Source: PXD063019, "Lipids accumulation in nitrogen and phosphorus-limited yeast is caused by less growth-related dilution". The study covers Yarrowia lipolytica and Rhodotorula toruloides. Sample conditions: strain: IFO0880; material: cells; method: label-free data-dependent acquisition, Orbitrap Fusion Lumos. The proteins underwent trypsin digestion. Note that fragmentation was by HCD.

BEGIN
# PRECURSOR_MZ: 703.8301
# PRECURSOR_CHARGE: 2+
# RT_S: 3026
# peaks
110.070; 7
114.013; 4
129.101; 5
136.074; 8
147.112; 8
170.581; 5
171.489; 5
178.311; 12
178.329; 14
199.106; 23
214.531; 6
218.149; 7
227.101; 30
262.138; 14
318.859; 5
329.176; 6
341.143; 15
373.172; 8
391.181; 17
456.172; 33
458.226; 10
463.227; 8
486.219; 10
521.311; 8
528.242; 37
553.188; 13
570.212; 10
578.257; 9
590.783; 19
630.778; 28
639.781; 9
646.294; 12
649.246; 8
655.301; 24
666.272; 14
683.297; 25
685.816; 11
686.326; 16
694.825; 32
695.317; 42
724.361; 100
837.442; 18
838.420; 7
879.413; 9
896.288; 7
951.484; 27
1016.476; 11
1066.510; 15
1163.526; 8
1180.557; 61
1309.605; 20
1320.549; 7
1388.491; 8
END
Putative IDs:
1. PENDNLPVHEDK [0.99]
Formula: C59H91N17O23; Calculated mass: 1405.6474 Da; Matched intensity: 80%; Bonds covered: 10 of 11; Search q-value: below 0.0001; Neutral mass: 1405.646 Da; Stretches of unproven order: P7-V8
Peak labels: 724.361 y6, 1180.557 y10, 695.317 precursor-NH3^2, 528.242 y4, 456.172 b4, 694.825 precursor-H2O^2, 227.101 b2, 630.778 b11^2, 951.484 y8, 683.297 b6, 655.301 y11^2, 199.106 a2, 1309.605 y11, 590.783 y10^2, 837.442 y7, 391.181 y3, 341.143 b3, 1066.510 y9, 666.272 b6-NH3, 262.138 y2, 553.188 b5-NH3, 646.294 y11-H2O^2, 1016.476 b9, 570.212 b5, 879.413 b8, 578.257 internal PVHED, 373.172 y3-H2O, 147.112 y1, 463.227 internal PVHE, 1163.526 y10-NH3, 110.070 H immonium, 129.101 y1-H2O